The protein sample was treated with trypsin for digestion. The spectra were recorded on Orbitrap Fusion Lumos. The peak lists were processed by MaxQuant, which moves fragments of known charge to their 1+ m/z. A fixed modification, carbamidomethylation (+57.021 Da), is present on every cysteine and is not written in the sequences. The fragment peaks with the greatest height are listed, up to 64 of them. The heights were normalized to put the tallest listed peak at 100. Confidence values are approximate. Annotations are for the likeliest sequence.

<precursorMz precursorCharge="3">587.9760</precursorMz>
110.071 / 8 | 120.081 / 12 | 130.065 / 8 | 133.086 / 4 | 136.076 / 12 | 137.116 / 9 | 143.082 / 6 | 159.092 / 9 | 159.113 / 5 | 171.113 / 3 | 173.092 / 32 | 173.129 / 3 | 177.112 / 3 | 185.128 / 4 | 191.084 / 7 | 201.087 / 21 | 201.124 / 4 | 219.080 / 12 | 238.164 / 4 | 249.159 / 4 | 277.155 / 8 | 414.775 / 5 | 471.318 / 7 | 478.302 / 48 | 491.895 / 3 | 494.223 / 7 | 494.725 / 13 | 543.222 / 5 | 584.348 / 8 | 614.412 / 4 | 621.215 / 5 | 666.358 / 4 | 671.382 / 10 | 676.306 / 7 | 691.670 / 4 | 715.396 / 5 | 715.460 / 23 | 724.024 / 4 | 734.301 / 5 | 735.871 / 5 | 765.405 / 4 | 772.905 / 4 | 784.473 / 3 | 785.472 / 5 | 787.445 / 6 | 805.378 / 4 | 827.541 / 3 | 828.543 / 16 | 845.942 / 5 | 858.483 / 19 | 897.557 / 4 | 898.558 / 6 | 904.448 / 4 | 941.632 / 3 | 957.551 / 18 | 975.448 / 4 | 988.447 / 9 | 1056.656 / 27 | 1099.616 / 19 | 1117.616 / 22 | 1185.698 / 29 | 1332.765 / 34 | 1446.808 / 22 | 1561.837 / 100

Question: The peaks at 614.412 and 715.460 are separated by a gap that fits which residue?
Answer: Peak-to-peak difference 101.048; matches threonine (T), residue mass 101.048.

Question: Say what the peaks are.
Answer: 185.128 (y1 +R[Label:13C(6)15N(4)]); 478.302 (y4 +PPV); 614.412 (y5 +K[Label:13C(6)15N(2)]); 715.460 (y6 +T); 828.543 (y7 +I); 414.775 (y7²⁺); 941.632 (y8 +I); 471.318 (y8²⁺); 1056.656 (y9 +D); 1185.698 (y10 +E); 1332.765 (y11 +F); 1446.808 (y12 +N); 1561.837 (y13 +D); 845.942 (y14²⁺ +E); 201.087 (b2 +AE); 584.348 (y10-H2O²⁺); 715.396 (y12-NH3²⁺); 772.905 (y13-NH3²⁺); 173.092 (a2); 238.164 (internal-TK[Label:13C(6)15N(2)]); 120.081 (immonium F)

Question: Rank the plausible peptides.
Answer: {"AEDNFEDIITK[Label:13C(6)15N(2)]PPVR[Label:13C(6)15N(4)]": "near certain, 99%"}